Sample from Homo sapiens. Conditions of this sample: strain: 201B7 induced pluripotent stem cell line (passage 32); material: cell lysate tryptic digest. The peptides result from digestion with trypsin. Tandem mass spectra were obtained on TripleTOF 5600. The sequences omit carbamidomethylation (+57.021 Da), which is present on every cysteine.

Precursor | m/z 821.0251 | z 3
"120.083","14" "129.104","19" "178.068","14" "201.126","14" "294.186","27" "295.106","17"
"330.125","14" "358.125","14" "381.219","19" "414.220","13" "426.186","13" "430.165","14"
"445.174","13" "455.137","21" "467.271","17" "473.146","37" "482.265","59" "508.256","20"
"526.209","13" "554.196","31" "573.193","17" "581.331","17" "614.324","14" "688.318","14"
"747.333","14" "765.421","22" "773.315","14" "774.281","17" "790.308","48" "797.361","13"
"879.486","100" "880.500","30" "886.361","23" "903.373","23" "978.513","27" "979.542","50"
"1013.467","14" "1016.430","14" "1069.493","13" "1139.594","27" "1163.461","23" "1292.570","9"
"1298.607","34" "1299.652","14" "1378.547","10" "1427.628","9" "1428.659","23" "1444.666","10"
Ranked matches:
- ECNSVEALMECCVNALVTSFK: good, 90%
Modifications: only the fixed ones | Chemical formula: C101H165N27O36S4 | Monoisotopic mass: 2460.0793 Da | Mass error: -10.5 ppm | Backbone bonds with an ion: 8 of 20 | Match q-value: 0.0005
Assignments:
m/z 294.186: y2
m/z 381.219: y3
m/z 482.265: y4
m/z 581.331: y5
m/z 879.486: y8
m/z 1298.607: y11
m/z 790.308: b7
m/z 903.373: b8
m/z 1163.461: b10
m/z 129.104: y1-H2O
m/z 473.146: b4-H2O
m/z 573.193: b5-NH3
m/z 886.361: b8-NH3
m/z 1016.430: b9-H2O
m/z 201.126: VT internal
m/z 120.083: F immonium